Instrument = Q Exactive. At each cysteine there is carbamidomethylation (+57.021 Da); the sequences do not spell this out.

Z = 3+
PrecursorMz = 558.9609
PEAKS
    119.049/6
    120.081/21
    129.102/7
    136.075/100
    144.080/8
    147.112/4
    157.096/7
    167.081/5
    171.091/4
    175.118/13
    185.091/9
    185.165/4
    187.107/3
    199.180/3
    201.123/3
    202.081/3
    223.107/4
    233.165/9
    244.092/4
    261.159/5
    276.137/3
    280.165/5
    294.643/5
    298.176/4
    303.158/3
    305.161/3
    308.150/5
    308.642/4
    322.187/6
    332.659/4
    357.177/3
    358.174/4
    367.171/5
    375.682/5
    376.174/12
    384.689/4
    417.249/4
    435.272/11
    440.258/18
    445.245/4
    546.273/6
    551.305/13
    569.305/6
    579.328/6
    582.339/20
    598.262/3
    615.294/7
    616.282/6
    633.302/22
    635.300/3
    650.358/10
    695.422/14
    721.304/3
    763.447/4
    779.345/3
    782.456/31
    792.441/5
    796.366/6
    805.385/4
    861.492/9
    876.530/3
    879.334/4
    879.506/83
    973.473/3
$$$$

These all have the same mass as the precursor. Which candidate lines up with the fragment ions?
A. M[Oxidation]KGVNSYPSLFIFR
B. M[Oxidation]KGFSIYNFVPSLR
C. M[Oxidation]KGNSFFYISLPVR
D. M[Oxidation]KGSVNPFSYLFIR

M[Oxidation]KGVNSYPSLFIFR, choice A. Per candidate, the matched b and y ions number 13 for A, 3 for B, 3 for C and 5 for D.

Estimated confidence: almost certain
Labelled peaks:
mz,ion
120.08,immonium F
129.10,internal GV-CO
136.08,immonium Y
157.10,internal GV
167.08,b3++
175.12,y1
185.09,internal PS
201.12,internal SL
202.08,internal NS
233.17,internal LF-CO
261.16,internal LF
276.14,b2
280.17,internal PSL-H2O
298.18,internal PSL
305.16,a3
308.15,b6-H2O++
308.64,b6-NH3++
322.19,y2
358.17,internal GVNS
435.27,y3
440.26,y7++
445.25,internal PSLF
546.27,b5
569.31,b6-CH4SO
582.34,y4
615.29,b6-H2O
616.28,b6-NH3
633.30,b6
695.42,y5
779.35,b7-NH3
782.46,y6
796.37,b7
861.49,y7-H2O
879.51,y7